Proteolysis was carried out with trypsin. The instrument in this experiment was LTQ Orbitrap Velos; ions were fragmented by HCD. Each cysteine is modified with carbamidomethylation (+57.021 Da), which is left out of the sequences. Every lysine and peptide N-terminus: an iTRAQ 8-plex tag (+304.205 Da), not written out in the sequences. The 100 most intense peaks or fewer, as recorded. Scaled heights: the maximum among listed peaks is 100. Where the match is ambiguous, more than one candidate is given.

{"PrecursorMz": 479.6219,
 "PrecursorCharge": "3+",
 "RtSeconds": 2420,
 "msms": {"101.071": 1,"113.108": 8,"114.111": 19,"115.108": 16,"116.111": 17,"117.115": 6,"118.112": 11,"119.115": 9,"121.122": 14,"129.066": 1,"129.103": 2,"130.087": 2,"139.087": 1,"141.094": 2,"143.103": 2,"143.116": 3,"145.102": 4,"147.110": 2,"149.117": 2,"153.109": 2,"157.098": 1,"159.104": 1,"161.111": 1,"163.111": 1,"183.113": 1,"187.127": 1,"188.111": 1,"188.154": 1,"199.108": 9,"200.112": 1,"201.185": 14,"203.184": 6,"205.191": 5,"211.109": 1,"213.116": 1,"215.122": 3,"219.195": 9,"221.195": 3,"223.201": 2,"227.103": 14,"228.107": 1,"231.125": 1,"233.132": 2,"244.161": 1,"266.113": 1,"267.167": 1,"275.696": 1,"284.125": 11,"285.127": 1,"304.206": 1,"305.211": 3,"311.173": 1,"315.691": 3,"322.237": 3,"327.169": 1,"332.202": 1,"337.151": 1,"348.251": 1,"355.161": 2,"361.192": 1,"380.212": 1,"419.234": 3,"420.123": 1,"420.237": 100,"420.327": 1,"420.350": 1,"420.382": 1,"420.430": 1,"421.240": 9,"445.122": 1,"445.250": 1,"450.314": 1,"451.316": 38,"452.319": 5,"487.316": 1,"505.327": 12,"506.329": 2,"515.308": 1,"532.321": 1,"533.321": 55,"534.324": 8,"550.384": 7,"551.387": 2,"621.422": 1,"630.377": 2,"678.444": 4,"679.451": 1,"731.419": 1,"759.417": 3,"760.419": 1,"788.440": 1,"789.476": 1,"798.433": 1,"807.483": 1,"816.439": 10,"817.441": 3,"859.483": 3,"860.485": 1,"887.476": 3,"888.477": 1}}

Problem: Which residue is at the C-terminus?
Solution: Lysine (K).

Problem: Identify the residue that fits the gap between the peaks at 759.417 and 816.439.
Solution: They sit 57.022 apart, and that matches glycine (G) (residue mass 57.021).

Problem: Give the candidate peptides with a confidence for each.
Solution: DLPEGAVK
Confidence: 0.99

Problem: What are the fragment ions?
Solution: 451.32: y1, 550.38: y2, 275.70: y2²⁺, 621.42: y3, 678.44: y4, 807.48: y5, 420.24: b1, 533.32: b2, 630.38: b3, 759.42: b4, 816.44: b5, 887.48: b6, 789.48: y5-H2O, 515.31: b2-H2O, 798.43: b5-H2O, 505.33: a2, 731.42: a4, 788.44: a5, 859.48: a6, 101.07: int(GA-CO), 129.07: int(GA), 199.11: int(PE-CO), 227.10: int(PE), 266.11: int(PEG-H2O), 284.13: int(PEG), 355.16: int(PEGA), 305.21: intact tag, 113.11: reporter ion, 114.11: reporter ion, 115.11: reporter ion, 116.11: reporter ion, 117.12: reporter ion, 118.11: reporter ion, 119.12: reporter ion, 121.12: reporter ion, 200.11: int(PE-CO) M+1, 228.11: int(PE) M+1, 285.13: int(PEG) M+1, 452.32: y1 M+1, 506.33: a2 M+1, 534.32: b2 M+1, 551.39: y2 M+1, 679.45: y4 M+1, 760.42: b4 M+1, 817.44: b5 M+1, 860.49: a6 M+1, 888.48: b6 M+1